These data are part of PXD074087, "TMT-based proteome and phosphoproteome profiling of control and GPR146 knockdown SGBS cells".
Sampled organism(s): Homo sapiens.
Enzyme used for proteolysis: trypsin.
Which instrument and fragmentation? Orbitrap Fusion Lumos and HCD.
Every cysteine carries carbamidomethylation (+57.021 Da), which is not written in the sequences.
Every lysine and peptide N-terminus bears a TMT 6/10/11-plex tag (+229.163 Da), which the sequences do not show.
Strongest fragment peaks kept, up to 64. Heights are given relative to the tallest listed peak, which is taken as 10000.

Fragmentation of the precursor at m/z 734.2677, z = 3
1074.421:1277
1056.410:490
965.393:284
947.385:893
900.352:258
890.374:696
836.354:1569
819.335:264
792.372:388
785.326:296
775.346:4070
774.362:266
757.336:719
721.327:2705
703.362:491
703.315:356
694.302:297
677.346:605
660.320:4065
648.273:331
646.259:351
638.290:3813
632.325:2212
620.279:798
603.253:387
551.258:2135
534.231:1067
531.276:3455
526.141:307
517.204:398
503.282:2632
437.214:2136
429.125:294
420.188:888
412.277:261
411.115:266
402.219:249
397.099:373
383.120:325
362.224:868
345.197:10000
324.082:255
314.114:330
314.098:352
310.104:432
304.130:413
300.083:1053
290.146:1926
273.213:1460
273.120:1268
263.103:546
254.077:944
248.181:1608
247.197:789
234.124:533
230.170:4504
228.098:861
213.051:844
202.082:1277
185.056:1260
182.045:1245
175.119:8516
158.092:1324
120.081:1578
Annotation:
* 175.119 = y1
* 290.146 = y2
* 437.214 = y3
* 551.258 = y4
* 638.290 = y5
* 785.326 = y6
* 900.352 = y7
* 345.197 = b1
* 531.276 = b2
* 660.320 = b3
* 775.346 = b4
* 890.374 = b5
* 158.092 = y1-NH3
* 273.120 = y2-NH3
* 420.188 = y3-NH3
* 534.231 = y4-NH3
* 620.279 = y5-H2O
* 721.327 = y6-CH4SO
* 836.354 = y7-CH4SO
* 965.393 = y8-CH4SO
* 757.336 = b4-H2O
* 1074.421 = b7-H3PO4
* 503.282 = a2
* 632.325 = a3
* 202.082 = internal SN
* 263.103 = internal FD
* 120.081 = imm(F)
* 230.170 = tag ion
ID: DWEDDS(ph)DEDM(ox)SNFDR
Probability: 0.99
Modifications: phosphorylation on S6 and oxidation on M10
Mass error: +1.5 ppm
Explained intensity: 76%
Bond coverage: 12 of 14
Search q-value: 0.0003
Order not fixed by the main ion series: S6-E8